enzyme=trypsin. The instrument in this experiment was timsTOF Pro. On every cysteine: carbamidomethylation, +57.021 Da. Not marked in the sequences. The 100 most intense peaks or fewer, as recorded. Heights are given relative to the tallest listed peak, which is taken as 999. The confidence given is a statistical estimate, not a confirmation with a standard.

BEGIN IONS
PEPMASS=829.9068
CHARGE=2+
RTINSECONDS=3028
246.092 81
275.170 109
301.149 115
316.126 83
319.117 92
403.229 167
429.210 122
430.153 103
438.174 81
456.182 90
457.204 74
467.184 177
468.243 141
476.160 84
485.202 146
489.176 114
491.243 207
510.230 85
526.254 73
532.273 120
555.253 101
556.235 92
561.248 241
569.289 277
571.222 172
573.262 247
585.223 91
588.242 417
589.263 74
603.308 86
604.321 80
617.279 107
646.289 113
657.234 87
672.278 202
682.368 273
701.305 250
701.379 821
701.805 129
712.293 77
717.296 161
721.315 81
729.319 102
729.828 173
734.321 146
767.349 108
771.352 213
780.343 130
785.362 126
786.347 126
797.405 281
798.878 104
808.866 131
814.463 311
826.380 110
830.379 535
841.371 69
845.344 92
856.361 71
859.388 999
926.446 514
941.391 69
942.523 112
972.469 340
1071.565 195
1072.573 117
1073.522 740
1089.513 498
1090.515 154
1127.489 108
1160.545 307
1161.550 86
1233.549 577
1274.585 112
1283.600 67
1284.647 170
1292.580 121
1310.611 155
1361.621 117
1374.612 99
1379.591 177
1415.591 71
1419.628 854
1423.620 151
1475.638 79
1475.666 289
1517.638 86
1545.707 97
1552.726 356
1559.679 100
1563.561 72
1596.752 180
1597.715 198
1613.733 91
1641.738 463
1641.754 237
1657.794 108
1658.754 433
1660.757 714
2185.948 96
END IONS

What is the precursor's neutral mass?
The calculation (m/z − 1.00728) × 2 returns 1657.799 Da.

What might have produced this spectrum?
NMENVEQLPLSQEK
Assignment confidence: 0.99

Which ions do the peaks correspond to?
701.379 y6
588.242 b5
814.463 y7
491.243 y4
1071.565 y9
571.222 b5-NH3
1072.573 y9 isotope
489.176 b4
942.523 y8
845.344 b7
246.092 b2
604.321 y5
941.391 b8-NH3